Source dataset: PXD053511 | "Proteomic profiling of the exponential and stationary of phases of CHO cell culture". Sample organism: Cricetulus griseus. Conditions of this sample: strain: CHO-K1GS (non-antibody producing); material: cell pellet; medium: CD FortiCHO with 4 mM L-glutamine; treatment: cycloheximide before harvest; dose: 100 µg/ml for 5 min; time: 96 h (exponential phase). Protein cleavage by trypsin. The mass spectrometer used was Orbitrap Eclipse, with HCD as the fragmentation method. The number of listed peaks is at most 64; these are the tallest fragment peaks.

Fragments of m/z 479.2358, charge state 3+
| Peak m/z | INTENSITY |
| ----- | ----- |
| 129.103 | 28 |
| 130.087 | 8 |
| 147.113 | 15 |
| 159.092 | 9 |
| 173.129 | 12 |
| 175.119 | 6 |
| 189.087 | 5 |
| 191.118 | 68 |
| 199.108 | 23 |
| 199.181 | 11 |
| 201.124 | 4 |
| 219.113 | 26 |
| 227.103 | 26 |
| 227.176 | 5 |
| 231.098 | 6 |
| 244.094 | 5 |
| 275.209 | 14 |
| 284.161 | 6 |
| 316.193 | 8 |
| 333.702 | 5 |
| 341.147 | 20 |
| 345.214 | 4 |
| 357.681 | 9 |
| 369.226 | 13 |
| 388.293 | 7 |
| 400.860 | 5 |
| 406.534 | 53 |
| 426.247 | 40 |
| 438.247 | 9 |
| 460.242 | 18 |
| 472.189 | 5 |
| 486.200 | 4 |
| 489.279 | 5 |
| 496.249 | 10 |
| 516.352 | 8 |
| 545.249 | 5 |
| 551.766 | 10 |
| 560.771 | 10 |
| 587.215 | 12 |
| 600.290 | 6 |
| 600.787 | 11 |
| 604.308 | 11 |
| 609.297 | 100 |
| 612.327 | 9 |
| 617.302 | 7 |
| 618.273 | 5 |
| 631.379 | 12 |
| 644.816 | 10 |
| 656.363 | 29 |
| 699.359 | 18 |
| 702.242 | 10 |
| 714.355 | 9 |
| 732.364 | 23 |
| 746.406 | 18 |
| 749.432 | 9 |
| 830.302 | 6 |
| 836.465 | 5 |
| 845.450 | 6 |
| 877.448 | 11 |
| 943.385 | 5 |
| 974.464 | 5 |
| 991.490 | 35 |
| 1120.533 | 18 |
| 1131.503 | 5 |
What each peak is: {"129.103": "y1-H2O", "130.087": "y1-NH3", "147.113": "y1", "191.118": "a2", "199.108": "int PE-CO", "219.113": "b2", "227.103": "int PE", "244.094": "int EN", "275.209": "y2", "316.193": "y5 2+", "341.147": "int PEN", "388.293": "y3", "406.534": "y10 3+", "472.189": "int PENM", "496.249": "y8 2+", "516.352": "y4", "551.766": "y9-H2O 2+", "560.771": "y9 2+", "587.215": "int PENMD", "600.290": "y10-H2O 2+", "600.787": "y10-NH3 2+", "609.297": "y10 2+", "631.379": "y5", "644.816": "y11 2+", "702.242": "int PENMDD", "746.406": "y6", "877.448": "y7", "974.464": "y8-NH3", "991.490": "y8", "1120.533": "y9"}
Best match: FAPENMDDQIKK
Match confidence: 0.99
Mods: none; Elemental formula: C62H98N16O21S; Precursor error: +3.0 ppm; Share of listed intensity explained: 64%; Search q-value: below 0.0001; Observed mass: 1434.686 Da
Probable co-eluting peptide: EESWGPPR, 2+, precursor 479.23. Ions: y1 175.119, y3 369.226, y4 426.247, y5 612.327, y6 699.359